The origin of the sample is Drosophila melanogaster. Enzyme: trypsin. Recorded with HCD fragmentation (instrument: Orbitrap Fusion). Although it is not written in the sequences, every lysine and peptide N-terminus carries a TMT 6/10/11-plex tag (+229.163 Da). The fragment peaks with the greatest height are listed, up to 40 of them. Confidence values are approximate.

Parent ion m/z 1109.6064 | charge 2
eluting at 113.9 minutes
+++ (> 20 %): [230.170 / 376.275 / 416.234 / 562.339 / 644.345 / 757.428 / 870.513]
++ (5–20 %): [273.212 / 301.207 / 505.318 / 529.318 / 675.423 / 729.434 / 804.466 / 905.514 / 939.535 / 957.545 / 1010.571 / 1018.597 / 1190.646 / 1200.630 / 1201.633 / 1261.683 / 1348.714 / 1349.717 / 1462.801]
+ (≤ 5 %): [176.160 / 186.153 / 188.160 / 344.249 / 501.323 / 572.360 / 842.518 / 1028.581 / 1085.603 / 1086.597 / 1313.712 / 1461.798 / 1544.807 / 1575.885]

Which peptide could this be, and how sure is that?
ADIDILSAGDLTEIGEK [probable, 90%]

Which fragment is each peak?
644.345: b4
230.170: whole tag
416.234: b2
562.339: y3
757.428: b5
376.275: y1
870.513: b6
675.423: y4
1201.633: b10 13C
1200.630: b10
1018.597: y7
301.207: b1
529.318: b3
1349.717: y11 13C
957.545: b7
905.514: y6
505.318: y2
939.535: b7-H2O
1190.646: y9
804.466: y5
273.212: a1
1348.714: y11
729.434: a5
1010.571: b8-H2O
1462.801: y12 13C
1261.683: y10
1461.798: y12
501.323: a3
1028.581: b8
1313.712: b11
842.518: a6
1086.597: b9 13C
1085.603: b9

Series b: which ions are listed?
b1, b2, b3, b4, b5, b6, b7, b8, b9, b10 and b11.

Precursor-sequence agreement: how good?
The calculated m/z comes out at 1109.6146, for an error of -7.4 ppm.

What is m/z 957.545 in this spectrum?
m/z 957.545 represents b7, namely the first 7 residues (ADIDILS), charge 1+.

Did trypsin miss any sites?
Count: 0.